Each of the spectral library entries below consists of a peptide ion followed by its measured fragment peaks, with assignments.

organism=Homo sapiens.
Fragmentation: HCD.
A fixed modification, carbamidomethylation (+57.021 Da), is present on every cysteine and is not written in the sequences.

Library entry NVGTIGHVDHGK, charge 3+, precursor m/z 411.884
(102.056,35)
(110.072,384) [imm H]
(116.072,26)
(120.081,194)
(127.087,145)
(129.103,324) [y1-H2O]
(130.051,26)
(130.087,173) [y1-NH3]
(131.082,33) [int GT-CO]
(136.076,223)
(141.066,25) [int GT-H2O]
(141.103,349)
(147.077,27)
(147.113,311) [y1]
(156.077,28)
(159.077,29) [int GT]
(159.114,138)
(167.094,59) [int GH-CO]
(169.098,244)
(169.134,104)
(171.114,27) [int IG]
(175.120,33)
(186.125,999) [a2]
(187.108,25) [y2-NH3]
(187.145,71)
(195.089,85) [int GH]
(204.135,205) [y2]
(214.120,120) [b2]
(217.138,67)
(219.150,60)
(226.156,30)
(240.135,32) [int VGT-H2O]
(249.161,69)
(251.140,73)
(254.151,62)
(258.146,56) [int VGT]
(302.720,55)
(341.194,180) [y3]
(346.679,69) [y6++]
(369.224,58)
(371.194,30)
(375.189,202) [y7++]
(377.198,228)
(384.230,95)
(393.215,123)
(394.282,169)
(400.532,122)
(431.732,161) [y8++]
(456.224,94) [y4]
(458.237,50)
(464.190,28)
(482.257,61) [y9++]
(501.761,236) [y10-H2O++]
(510.766,367) [y10++]
(555.292,155) [y5]
(578.280,133)
(680.341,32)
(692.348,89) [y6]
(709.323,100)
(731.362,57) [y7-H2O]
(749.372,282) [y7]
(769.335,32)
(817.399,27)
(862.455,31) [y8]
Confidence: firm, 99%

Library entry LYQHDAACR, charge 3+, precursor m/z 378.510
(83.061,20)
(84.045,34) [imm Q-NH3]
(84.081,54)
(86.097,999) [imm L/I]
(91.055,18)
(101.071,32) [imm Q]
(102.055,20)
(110.071,280) [imm H]
(112.087,21) [imm R-NH3]
(120.065,16)
(120.080,39)
(129.102,74)
(130.086,25)
(133.043,30) [imm C(cam)]
(136.075,712) [imm Y]
(147.112,37)
(156.076,16)
(158.092,28) [y1-NH3]
(159.076,46)
(171.112,39)
(175.119,101) [y1]
(181.097,154)
(220.119,49)
(221.102,92)
(248.113,46)
(249.097,131)
(249.159,203) [a2]
(253.093,62) [int HD]
(275.101,44)
(292.128,62) [int YQ]
(318.123,31) [y2-NH3]
(322.659,10)
(328.684,27)
(333.700,17)
(335.150,40) [y2]
(364.124,39)
(365.158,368) [y6++]
(373.198,29)
(380.226,103)
(384.223,49)
(406.185,104) [y3]
(411.670,32)
(420.180,207) [y7-H2O++]
(420.676,261) [y7-NH3++]
(428.288,15)
(429.185,51) [y7++]
(435.164,19)
(466.264,31)
(477.223,202) [y4]
(479.201,84)
(480.261,28)
(493.199,84)
(494.777,17)
(502.207,20) [y8-NH3++]
(508.770,18)
(510.719,136) [y8++]
(544.215,17) [int YQHD]
(559.310,34)
(575.225,10) [y5-NH3]
(592.249,307) [y5]
(642.263,27)
(729.306,231) [y6]
Confidence: firm, 99%

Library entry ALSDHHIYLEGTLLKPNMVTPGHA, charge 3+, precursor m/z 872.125
(110.072,643) [imm H]
(120.082,70)
(129.103,644)
(136.076,92) [imm Y]
(157.134,106) [a2]
(185.130,54) [b2]
(212.104,74) [int PN]
(227.115,404) [y2]
(242.188,122) [int LK]
(264.147,82)
(284.138,84) [y3]
(292.142,122) [int PGH]
(343.145,79) [int PNM]
(363.180,68) [y4-H2O]
(381.190,999) [y4]
(442.215,63) [int PNMV]
(482.238,235) [y5]
(496.256,70) [a5]
(524.248,124) [b5]
(525.777,56) [b9++]
(526.275,160) [y10++]
(543.264,77) [int PNMVT]
(590.297,64) [b10++]
(590.801,73) [b10++ isotope]
(618.806,89) [b11++]
(633.317,66) [a6]
(647.318,74)
(655.336,62)
(660.326,460) [b12-H2O++]
(661.310,202) [b6]
(669.332,262) [b12++]
(671.356,78)
(716.869,119) [b13-H2O++]
(725.874,110) [b13++]
(746.400,60) [a7]
(774.394,196) [b7]
(782.417,65) [b14++]
(782.920,70) [y15++]
(811.086,78)
(833.444,55)
(834.407,58)
(846.470,59) [b15++]
(866.122,95) [parent-H2O+++]
(905.439,67) [y9-H2O]
(920.996,56) [y17++]
(923.445,679) [y9]
(937.459,118) [b8]
(1046.066,65) [y19++]
(1050.546,129) [b9]
(1051.542,198) [y10]
(1067.568,72)
(1071.648,110)
(1109.089,77) [b20-NH3++]
(1117.596,125) [b20++]
(1164.626,88) [y11]
(1179.593,105) [b10]
(1194.631,79) [b22++]
(1195.131,149) [b22++ isotope]
(1319.643,96) [b12-H2O]
(1337.654,90) [b12]
(1432.735,106) [b13-H2O]
(1450.737,98) [b13]
(1451.755,102)
(1563.827,191) [b14]
Confidence: firm, 99%